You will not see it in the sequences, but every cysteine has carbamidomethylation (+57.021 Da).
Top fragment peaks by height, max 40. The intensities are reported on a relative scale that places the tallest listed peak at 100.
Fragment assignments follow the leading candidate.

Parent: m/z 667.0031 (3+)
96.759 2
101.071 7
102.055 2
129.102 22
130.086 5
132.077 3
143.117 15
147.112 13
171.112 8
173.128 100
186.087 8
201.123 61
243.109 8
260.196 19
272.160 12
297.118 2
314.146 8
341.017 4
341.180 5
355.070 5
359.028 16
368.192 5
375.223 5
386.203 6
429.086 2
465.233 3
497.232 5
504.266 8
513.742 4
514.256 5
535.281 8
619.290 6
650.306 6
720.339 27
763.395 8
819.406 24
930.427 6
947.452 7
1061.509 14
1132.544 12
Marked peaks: 535.281 = y5, 650.306 = y6 +D, 763.395 = y7 +I
Proposed sequence: KYDTGDSKDLLIDTGTTR (prob. 60%)
Further peaks fit a co-eluting peptide: SLANQVTDEDLK (2+, m/z 666.84): 147.112 = y1, 201.123 = b2, 260.196 = y2, 272.160 = b3, 375.223 = y3, 386.203 = b4, 504.266 = y4, 619.290 = y5, 720.339 = y6, 819.406 = y7, 1061.509 = y9, 1132.544 = y10

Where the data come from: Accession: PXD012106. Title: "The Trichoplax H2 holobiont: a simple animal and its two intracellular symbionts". Source species: Trichoplax sp. H2. Sample conditions: material: whole animals. Proteolytic enzyme: trypsin. The fragmentation method was HCD, and the measurements were made on Q Exactive.